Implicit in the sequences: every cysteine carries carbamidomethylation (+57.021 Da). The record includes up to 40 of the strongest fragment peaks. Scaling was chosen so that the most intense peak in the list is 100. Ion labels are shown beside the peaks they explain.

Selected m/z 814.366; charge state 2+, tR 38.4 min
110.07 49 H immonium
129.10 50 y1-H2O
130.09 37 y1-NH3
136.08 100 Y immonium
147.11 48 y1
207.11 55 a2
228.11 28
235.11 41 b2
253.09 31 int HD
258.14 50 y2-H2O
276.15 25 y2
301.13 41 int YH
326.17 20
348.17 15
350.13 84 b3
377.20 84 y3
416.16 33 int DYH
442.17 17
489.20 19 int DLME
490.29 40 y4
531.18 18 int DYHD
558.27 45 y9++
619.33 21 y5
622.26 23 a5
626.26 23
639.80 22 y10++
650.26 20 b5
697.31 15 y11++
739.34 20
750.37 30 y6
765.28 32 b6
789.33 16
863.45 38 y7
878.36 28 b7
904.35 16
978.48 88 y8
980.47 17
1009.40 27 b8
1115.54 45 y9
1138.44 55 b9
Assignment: YADYHDLMEITEK
Confidence: 0.99
PTMs: none
Elemental formula: C72H106N16O25S
Calculated monoisotopic mass: 1626.7236 Da
Matched intensity: 88%
Cleavages seen: 11 of 12
Residues whose order the peaks leave open: Y1-A2

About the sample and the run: The sample is from Homo sapiens. Peptide fragmentation: HCD.